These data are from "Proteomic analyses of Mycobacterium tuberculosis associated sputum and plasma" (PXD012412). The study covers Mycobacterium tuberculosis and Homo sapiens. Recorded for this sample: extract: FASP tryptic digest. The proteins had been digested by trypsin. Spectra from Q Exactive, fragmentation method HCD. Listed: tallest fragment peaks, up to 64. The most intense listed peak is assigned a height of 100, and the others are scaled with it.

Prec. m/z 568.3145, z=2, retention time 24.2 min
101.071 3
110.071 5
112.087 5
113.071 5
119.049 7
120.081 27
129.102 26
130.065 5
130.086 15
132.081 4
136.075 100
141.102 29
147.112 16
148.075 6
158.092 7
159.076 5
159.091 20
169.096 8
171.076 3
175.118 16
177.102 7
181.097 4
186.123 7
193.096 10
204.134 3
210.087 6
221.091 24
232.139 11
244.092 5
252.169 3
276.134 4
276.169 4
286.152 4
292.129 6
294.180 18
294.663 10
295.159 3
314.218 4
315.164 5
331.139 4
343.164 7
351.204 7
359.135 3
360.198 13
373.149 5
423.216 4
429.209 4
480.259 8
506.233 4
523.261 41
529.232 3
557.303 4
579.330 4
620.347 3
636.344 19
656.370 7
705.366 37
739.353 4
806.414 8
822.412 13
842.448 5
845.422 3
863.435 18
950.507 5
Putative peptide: [Carbamidomethyl]-KKGADVWFK [tentative, 60%] / K[Carbamidomethyl]KGADVWFK [doubtful, 30%]
Same sequence; the site is what is uncertain.
Protein match: Protein S100-A8 (S100A8, P05109); Location: 48-56
Peak annotations for the leading candidate: imm F (120.081) | y1-H2O (129.102) | y1-NH3 (130.086) | y1 (147.112) | imm W (159.091) | b1 (186.123) | int(GAD) (244.092) | y2-H2O (276.169) | y2 (294.180) | b2 (314.218) | y3 (480.259) | b5 (557.303) | y4 (579.330) | b6 (656.370) | y7 (822.412) | b7 (842.448) | y8 (950.507)